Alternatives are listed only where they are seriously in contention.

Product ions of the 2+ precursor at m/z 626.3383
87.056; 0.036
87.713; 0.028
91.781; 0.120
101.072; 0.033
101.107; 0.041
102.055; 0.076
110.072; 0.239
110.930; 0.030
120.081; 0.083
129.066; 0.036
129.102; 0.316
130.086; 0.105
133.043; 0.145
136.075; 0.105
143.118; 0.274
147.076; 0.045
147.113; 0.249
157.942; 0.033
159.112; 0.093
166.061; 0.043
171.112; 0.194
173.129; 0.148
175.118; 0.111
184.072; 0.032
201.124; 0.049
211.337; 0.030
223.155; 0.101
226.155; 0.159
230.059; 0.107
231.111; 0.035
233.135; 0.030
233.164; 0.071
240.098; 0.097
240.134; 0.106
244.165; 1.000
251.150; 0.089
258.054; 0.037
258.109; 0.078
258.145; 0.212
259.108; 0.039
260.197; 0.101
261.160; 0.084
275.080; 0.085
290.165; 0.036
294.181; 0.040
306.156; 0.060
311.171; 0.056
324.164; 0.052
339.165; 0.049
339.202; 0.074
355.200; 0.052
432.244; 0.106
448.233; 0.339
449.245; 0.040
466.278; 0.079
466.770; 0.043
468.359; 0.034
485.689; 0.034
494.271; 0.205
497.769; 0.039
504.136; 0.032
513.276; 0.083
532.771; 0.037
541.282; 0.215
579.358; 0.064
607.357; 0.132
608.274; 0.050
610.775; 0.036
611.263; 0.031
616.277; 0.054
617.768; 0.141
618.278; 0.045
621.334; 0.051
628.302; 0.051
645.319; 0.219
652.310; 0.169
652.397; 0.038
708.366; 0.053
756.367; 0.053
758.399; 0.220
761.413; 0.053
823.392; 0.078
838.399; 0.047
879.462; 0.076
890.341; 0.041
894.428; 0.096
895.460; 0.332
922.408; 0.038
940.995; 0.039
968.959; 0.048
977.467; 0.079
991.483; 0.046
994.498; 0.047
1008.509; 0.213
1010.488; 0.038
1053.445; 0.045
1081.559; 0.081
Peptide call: GISVHISNAEPK
Assignment confidence: 0.99
Modified residues: none; Elemental formula: C54H90N16O18; Calculated monoisotopic mass: 1250.6619 Da; Precursor mass error: +0.1 ppm; Backbone bonds with an ion: 8 of 11; Protein: TAR DNA-binding protein 43 (Tardbp, Q921F2); Residues: 252-263; Organism: Mus musculus; Measured neutral mass: 1250.662 Da; Order not fixed by the main ion series: G1-I2, S7-A9
Ions assigned: 87.056 is Imm-N; 101.107 is Imm-K; 102.055 is Imm-E; 110.072 is Imm-H; 129.102 is y1-H2O; 130.086 is y1-NH3; 143.118 is a2; 147.113 is y1; 171.112 is b2; 173.129 is internal IS-CO; 201.124 is internal IS; 223.155 is internal HI-CO; 226.155 is y2-H2O; 240.134 is b3-H2O; 244.165 is y2; 251.150 is internal HI; 258.145 is b3; 306.156 is internal SVH-H2O; 324.164 is internal SVH; 339.202 is b4-H2O; 355.200 is y3-H2O; 448.233 is y8^2; 466.278 is a5; 494.271 is b5; 497.769 is y9^2; 532.771 is y10-NH3^2; 541.282 is y10^2; 579.358 is a6; 607.357 is b6; 645.319 is y6; 758.399 is y7; 879.462 is b9; 895.460 is y8; 991.483 is b10-NH3; 1008.509 is b10; 1081.559 is y10

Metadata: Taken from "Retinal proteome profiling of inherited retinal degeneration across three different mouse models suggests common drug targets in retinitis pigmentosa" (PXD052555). The sample was obtained from Mus musculus. The sample: material: retina; genotype: wild type; health: healthy; time: postnatal day 38; setting: dark rearing to postnatal day 28, then cyclic light rearing for 9 days; sex: female. The peptides come from proteins digested with trypsin. Fragment spectra were generated by HCD and measured on Q Exactive.